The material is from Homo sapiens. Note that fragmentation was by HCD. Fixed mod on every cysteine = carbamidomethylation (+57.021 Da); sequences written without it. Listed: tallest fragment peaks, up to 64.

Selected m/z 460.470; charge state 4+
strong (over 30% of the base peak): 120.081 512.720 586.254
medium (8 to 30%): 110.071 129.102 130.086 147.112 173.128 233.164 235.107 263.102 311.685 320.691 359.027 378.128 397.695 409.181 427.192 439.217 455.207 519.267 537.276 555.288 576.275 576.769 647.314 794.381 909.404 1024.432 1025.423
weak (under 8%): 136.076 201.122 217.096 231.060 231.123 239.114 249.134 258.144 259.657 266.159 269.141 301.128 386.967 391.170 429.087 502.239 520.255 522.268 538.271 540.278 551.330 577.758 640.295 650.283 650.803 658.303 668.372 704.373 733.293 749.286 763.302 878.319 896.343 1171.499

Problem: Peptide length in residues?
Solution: Number of residues: 15.

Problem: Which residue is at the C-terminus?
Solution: Lysine, K.

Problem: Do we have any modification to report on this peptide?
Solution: Negative.

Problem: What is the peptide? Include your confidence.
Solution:
* KHTTSIFDDFAHYEK, probability 0.99

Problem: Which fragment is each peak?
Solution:
* 110.071 = Imm-H
* 120.081 = Imm-F
* 129.102 = y1-18
* 130.086 = y1-17
* 136.076 = Imm-Y
* 147.112 = y1
* 173.128 = internal-SI-28
* 201.122 = internal-SI
* 231.060 = internal-DD
* 235.107 = internal-FD-28
* 239.114 = internal-HT
* 249.134 = b2-17
* 258.144 = y2-18
* 263.102 = internal-FD
* 266.159 = b2
* 269.141 = b5-18(2+)
* 301.128 = internal-HY
* 378.128 = internal-FDD
* 391.170 = y9(3+)
* 397.695 = y6(2+)
* 427.192 = internal-HTTS
* 439.217 = y3
* 455.207 = y7(2+)
* 512.720 = y8(2+)
* 537.276 = b5-18
* 555.288 = b5
* 576.275 = y4
* 586.254 = y9(2+)
* 647.314 = y5
* 668.372 = b6
* 794.381 = y6
* 909.404 = y7
* 1024.432 = y8
* 1171.499 = y9

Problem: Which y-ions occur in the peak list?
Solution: y1, y3, y4, y5, y6, y7, y8 and y9.

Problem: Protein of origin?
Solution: YTH domain-containing family protein 1 (YTHDF1, Q9BYJ9), residues 527 to 541; number of other genes with the same peptide: 1.

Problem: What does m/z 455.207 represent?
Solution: You are looking at y7(2+) at m/z 455.207, which corresponds to the last 7 residues (DFAHYEK), charge 2+.